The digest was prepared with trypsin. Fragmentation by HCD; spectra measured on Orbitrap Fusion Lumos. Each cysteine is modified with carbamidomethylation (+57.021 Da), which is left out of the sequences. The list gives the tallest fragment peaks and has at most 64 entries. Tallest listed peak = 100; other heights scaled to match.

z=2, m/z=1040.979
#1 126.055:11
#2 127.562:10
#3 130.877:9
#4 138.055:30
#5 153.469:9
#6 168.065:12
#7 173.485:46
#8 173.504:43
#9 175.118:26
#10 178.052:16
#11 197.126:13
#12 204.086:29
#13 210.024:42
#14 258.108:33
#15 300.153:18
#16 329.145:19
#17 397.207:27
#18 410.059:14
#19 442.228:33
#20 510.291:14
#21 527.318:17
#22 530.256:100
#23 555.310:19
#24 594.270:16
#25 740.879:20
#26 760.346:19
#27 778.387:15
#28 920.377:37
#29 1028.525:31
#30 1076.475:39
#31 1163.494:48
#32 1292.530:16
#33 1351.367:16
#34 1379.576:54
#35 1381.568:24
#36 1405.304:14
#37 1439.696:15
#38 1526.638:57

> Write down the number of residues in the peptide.
It has 19 residues.

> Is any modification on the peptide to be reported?
No, nothing to report.

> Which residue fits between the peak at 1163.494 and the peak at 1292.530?
A residue mass of 129.043, that of glutamate (E), matches the observed gap of 129.036.

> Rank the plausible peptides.
LGEAALFSESGVCTEPEER, near certain

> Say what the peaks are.
y1 175.118 | y4 530.256 | y6 760.346 | y7 920.377 | y9 1076.475 | y10 1163.494 | y11 1292.530 | y12 1379.576 | y13 1526.638 | b3 300.153 | b5 442.228 | b6 555.310 | a6 527.318 | internal GEA 258.108 | internal GEAA 329.145

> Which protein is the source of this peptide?
Uncharacterized protein FLJ45252 homolog (Q6PIU9), residues 80 to 98 (not unique: other genes encoding it, 1).

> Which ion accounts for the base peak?
At m/z 530.256: y4, corresponding to the last 4 residues (PEER), charge 1+.

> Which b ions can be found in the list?
b3, b5 and b6.